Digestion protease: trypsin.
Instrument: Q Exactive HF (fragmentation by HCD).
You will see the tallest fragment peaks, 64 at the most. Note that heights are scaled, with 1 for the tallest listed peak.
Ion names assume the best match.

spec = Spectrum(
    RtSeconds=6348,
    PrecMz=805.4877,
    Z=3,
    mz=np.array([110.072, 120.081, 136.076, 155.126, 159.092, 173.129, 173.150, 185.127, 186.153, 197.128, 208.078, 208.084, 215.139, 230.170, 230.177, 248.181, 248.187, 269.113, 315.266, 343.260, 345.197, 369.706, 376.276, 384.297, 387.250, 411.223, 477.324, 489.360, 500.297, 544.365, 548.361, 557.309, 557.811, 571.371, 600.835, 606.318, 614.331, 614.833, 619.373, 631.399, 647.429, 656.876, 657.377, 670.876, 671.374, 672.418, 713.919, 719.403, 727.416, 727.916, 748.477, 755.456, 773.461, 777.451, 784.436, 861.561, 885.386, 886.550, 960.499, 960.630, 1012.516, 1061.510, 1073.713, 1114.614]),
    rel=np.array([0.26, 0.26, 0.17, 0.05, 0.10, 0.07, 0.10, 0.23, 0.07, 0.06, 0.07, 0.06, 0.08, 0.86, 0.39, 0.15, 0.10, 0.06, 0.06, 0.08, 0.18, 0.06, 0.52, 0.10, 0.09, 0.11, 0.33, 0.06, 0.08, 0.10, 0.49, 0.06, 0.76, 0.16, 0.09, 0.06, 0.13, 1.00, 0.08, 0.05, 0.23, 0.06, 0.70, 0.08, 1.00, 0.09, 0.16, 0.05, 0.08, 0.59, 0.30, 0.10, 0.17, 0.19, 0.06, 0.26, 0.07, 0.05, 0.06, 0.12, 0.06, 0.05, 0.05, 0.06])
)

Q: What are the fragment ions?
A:
- y1, 376.276
- y2, 477.324
- y3, 548.361
- y4, 647.429
- y5, 748.477
- y6, 861.561
- y7, 960.630
- y8, 1073.713
- b1, 345.197
- b3^2, 387.250
- b5^2, 500.297
- b6, 1114.614
- b6^2, 557.811
- b7^2, 614.833
- b8^2, 671.374
- b9^2, 727.916
- b10^2, 777.451
- b7-NH3^2, 606.318
- b9-NH3^2, 719.403
- internal LT-H2O, 197.128
- internal LT, 215.139
- intact tag, 230.170

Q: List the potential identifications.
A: (+229.16)-DAK(+229.16)PEDNLLVLTVATK(+229.16)
Chance of being right: 99%
Close rivals: nothing close

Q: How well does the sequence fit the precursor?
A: The calculated value is m/z 805.4873, and the resulting error is +0.5 ppm.

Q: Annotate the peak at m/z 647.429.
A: m/z 647.429 is identified as y4, representing the last 4 residues (VATK), charge 1+.

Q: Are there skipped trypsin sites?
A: None present.